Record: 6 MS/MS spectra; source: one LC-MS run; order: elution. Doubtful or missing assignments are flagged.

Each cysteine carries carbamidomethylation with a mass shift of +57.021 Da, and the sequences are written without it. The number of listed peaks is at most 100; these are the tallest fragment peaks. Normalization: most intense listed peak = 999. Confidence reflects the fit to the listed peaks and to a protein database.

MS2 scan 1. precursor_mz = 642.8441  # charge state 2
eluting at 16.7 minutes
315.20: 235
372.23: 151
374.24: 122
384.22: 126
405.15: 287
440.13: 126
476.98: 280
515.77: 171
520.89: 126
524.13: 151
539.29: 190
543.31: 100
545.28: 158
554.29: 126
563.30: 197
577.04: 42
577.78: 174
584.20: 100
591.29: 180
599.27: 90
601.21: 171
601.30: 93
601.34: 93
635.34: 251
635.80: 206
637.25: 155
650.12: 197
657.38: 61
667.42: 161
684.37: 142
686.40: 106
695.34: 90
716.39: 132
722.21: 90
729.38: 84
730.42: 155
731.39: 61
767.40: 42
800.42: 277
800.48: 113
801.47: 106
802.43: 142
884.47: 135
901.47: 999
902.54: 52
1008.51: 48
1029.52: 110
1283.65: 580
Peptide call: AALQTAQTQGPAK [99%]
Intensity explained: 29%
Bonds covered: 7 of 12
Cleavage: one end was not made by the enzyme
Identified fragments:
| m/z | ion |
|---|---|
| 315.20 | y3 |
| 372.23 | y4 |
| 563.30 | y11-NH3²⁺ |
| 601.34 | y6 |
| 684.37 | b7 |
| 729.38 | y7 |
| 767.40 | b8-H2O |
| 800.42 | y8 |
| 901.47 | y9 |
| 1029.52 | y10 |

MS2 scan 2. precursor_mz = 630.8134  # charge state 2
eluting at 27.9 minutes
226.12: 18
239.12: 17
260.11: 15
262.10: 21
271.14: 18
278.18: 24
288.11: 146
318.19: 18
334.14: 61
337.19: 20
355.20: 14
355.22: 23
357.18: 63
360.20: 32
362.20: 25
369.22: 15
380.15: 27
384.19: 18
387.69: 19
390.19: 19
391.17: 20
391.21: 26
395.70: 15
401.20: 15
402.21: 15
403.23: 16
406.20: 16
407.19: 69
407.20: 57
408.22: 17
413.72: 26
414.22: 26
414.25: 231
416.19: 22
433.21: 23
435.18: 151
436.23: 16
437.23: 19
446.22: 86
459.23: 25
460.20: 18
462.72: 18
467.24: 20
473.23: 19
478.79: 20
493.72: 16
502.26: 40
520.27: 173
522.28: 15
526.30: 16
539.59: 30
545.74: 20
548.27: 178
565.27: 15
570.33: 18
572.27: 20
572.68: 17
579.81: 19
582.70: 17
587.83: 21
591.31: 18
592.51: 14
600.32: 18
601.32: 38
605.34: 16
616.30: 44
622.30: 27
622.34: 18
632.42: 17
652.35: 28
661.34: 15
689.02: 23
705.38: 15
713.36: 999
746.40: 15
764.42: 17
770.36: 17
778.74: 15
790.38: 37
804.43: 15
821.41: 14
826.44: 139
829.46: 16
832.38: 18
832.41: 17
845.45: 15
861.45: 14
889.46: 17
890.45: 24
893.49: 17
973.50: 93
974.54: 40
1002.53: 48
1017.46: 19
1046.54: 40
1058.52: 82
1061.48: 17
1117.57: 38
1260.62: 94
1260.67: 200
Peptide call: TGQ[Deamidated]FLPSDPAAR [75%]
Identified fragments:
| m/z | ion |
|---|---|
| 288.11 | b3 |
| 334.14 | int. GQ[Deamidated]F |
| 357.18 | y7²⁺ |
| 407.19 | a4 |
| 413.72 | y8²⁺ |
| 414.22 | y8²⁺+i |
| 414.25 | y4 |
| 435.18 | b4 |
| 520.27 | a5 |
| 548.27 | b5 |
| 616.30 | y6 |
| 622.30 | precursor-NH3²⁺ |
| 713.36 | y7 |
| 826.44 | y8 |
| 973.50 | y9 |
| 1260.62 | precursor |

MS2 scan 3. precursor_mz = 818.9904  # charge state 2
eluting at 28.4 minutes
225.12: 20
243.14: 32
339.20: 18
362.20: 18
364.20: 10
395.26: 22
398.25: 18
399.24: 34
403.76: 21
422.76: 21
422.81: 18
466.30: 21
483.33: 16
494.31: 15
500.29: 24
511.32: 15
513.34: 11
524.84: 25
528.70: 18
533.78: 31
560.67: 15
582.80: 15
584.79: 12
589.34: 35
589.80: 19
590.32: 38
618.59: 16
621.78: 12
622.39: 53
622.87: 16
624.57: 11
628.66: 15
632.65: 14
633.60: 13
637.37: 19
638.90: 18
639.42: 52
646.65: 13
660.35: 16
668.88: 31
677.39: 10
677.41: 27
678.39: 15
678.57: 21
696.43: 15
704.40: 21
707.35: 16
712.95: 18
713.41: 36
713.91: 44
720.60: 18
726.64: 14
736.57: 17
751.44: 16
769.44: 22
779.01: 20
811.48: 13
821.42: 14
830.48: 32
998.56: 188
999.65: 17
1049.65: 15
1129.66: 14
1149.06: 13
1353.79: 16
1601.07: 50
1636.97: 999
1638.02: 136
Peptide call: VLALNKPAGLAVQGGTK [55%]
Identified fragments:
| m/z | ion |
|---|---|
| 362.20 | y4 |
| 395.26 | b8-H2O²⁺ |
| 483.33 | a5 |
| 511.32 | b5 |
| 524.84 | b11²⁺ |
| 589.34 | y6 |
| 622.39 | b6-NH3 |
| 639.42 | b6 |
| 668.88 | y14-NH3²⁺ |
| 677.39 | y14²⁺ |
| 704.40 | y15-NH3²⁺ |
| 830.48 | y9 |
| 998.56 | y11 |
| 1353.79 | y14 |
| 1636.97 | precursor |

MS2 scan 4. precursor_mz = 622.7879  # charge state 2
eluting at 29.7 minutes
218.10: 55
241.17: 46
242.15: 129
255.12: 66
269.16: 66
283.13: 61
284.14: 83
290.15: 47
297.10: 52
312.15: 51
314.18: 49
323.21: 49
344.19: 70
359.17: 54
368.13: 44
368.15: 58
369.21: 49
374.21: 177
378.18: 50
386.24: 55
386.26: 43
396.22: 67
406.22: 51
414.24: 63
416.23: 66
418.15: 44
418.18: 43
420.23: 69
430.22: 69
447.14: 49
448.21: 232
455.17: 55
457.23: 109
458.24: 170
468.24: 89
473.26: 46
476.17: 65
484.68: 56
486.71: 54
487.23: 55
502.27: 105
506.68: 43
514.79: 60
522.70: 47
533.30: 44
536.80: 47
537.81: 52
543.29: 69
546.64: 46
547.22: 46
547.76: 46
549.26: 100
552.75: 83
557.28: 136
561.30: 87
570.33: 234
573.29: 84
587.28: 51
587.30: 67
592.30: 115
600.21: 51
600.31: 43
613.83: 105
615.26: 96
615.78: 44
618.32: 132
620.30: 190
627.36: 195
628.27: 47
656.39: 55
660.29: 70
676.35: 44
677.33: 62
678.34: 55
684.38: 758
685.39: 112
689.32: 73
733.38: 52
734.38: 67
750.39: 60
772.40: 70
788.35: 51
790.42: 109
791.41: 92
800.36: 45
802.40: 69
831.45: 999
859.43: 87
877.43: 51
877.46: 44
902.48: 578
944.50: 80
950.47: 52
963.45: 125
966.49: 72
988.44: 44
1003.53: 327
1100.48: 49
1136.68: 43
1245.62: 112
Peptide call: LQSQYGLSAYD [70%]
Identified fragments:
| m/z | ion |
|---|---|
| 242.15 | b2 |
| 312.15 | b3-NH3 |
| 368.15 | y3 |
| 455.17 | y4 |
| 457.23 | b4 |
| 592.30 | a5 |
| 620.30 | b5 |
| 660.29 | b6-NH3 |
| 677.33 | b6 |
| 772.40 | b7-H2O |
| 788.35 | y7 |
| 790.42 | b7 |
| 859.43 | b8-H2O |
| 877.43 | b8 |

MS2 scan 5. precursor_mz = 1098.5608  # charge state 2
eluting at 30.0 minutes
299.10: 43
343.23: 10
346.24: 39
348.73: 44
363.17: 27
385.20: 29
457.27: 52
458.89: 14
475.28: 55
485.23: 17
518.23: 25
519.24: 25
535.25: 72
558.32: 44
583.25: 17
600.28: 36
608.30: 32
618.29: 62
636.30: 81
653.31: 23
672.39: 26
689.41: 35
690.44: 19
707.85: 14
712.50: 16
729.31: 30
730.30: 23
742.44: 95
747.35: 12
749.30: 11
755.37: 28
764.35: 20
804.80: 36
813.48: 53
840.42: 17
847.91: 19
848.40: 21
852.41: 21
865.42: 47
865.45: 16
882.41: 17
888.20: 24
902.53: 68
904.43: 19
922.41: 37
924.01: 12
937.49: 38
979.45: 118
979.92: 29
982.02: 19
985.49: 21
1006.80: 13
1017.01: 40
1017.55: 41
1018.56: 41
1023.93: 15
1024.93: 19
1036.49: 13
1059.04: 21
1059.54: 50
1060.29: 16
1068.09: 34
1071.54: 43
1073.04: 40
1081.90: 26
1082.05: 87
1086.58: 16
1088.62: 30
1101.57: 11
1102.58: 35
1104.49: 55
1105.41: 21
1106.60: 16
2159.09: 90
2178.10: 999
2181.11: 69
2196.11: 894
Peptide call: AYATQTQTGGLSDAAALTNTLK [90%]
Intensity explained: 45%
Bonds covered: 10 of 21
Cleavage: one end was not made by the enzyme
Identified fragments:
| m/z | ion |
|---|---|
| 343.23 | y3-H2O |
| 457.27 | y4-H2O |
| 475.28 | y4 |
| 518.23 | b5-NH3 |
| 535.25 | b5 |
| 558.32 | y5-H2O |
| 608.30 | a6 |
| 618.29 | b6-H2O |
| 636.30 | b6 |
| 672.39 | y6-NH3 |
| 689.41 | y6 |
| 742.44 | y7-H2O |
| 764.35 | b7 |
| 813.48 | y8-H2O |
| 865.42 | b8 |
| 902.53 | y9 |
| 904.43 | b9-H2O |
| 922.41 | b9 |
| 937.49 | y19-NH3²⁺ |
| 979.45 | b10 |
| 1017.55 | y10 |
| 1018.56 | y10+i |
| 1086.58 | y11-H2O |
| 2196.11 | precursor |

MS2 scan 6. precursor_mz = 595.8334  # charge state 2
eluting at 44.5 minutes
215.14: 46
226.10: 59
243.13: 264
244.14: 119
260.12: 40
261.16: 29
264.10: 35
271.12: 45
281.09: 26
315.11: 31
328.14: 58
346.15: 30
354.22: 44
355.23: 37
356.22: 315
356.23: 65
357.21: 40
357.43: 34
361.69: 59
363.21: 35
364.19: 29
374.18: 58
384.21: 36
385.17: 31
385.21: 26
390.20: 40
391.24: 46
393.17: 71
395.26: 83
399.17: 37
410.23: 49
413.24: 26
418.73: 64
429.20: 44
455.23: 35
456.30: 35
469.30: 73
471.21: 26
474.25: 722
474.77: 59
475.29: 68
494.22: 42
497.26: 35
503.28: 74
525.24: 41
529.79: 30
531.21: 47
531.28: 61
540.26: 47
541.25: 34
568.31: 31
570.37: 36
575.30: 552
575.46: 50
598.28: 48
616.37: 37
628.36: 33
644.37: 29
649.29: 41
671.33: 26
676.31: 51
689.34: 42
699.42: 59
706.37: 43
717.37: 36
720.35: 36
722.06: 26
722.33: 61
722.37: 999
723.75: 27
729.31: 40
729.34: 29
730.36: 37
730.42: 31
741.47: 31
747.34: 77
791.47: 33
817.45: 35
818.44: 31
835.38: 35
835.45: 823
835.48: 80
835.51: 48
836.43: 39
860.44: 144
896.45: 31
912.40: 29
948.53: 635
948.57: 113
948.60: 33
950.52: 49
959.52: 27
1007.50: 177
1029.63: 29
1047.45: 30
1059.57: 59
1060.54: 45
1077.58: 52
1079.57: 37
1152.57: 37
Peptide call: LQ[Deamidated]LLFTPTEK [99%]
Intensity explained: 56%
Bonds covered: 6 of 9
Identified fragments:
| m/z | ion |
|---|---|
| 215.14 | a2 |
| 243.13 | b2 |
| 356.22 | b3 |
| 361.69 | y6²⁺ |
| 469.30 | b4 |
| 474.25 | y4 |
| 474.77 | y8²⁺ |
| 503.28 | int. Q[Deamidated]LLF |
| 575.30 | y5 |
| 616.37 | b5 |
| 722.37 | y6 |
| 817.45 | y7-H2O |
| 835.45 | y7 |
| 948.53 | y8 |
| 1059.57 | y9-H2O |
| 1077.58 | y9 |

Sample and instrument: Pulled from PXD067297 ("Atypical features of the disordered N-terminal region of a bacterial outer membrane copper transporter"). The origin of the sample is Caulobacter vibrioides NA1000. Experimental condition: strain: NA1000; medium: PYE. Proteins were subjected to digestion with trypsin. Measured on timsTOF Pro.